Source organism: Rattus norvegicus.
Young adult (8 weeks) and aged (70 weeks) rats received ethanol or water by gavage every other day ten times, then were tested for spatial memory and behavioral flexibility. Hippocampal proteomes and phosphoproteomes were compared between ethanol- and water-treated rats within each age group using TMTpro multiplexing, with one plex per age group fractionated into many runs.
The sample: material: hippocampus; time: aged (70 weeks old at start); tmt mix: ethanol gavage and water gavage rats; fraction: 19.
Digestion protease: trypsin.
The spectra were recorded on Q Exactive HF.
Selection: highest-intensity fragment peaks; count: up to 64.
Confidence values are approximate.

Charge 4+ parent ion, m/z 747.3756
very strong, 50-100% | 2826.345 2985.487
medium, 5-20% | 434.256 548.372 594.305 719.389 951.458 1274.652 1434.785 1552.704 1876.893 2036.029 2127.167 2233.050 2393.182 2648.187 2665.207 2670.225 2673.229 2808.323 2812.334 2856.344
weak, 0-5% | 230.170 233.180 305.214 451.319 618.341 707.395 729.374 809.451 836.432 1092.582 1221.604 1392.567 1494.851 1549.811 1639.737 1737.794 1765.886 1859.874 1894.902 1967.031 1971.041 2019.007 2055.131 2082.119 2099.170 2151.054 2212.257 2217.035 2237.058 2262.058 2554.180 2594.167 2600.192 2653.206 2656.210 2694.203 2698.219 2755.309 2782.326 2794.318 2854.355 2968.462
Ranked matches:
1. (+304.21)-SSDLEDNRSEDSVRPWTC(+57.02)PK(+304.21), probability 99%
Modifications: a TMTpro tag on the N-terminus, carbamidomethylation on C18 and a TMTpro tag on K20
Elemental formula: C113[13C]14H202N32[15N]4O44S
Error: -0.5 ppm
Share of listed intensity explained: 23%
Observed mass: 2985.473 Da
Order taken from the database: S1-D3, N7-R8, S9-E10, V13-R14, P15-W16, T17-C18
Marked peaks: y1+ 451.319, y2+ 548.372, y4+ 809.451, y6+ 1092.582, y9+ 1434.785, y10+ 1549.811, y12+ 1765.886, y14+ 2036.029, y15+ 2151.054, y17+ 2393.182, b3+ 594.305, b4+ 707.395, b5+ 836.432, b6+ 951.458, b8+ 1221.604, b11+ 1552.704, b12+ 1639.737, b14+ 1894.902, y14-NH3+ 2019.007, b14-H2O+ 1876.893, b17-NH3+ 2262.058, tag ion 305.214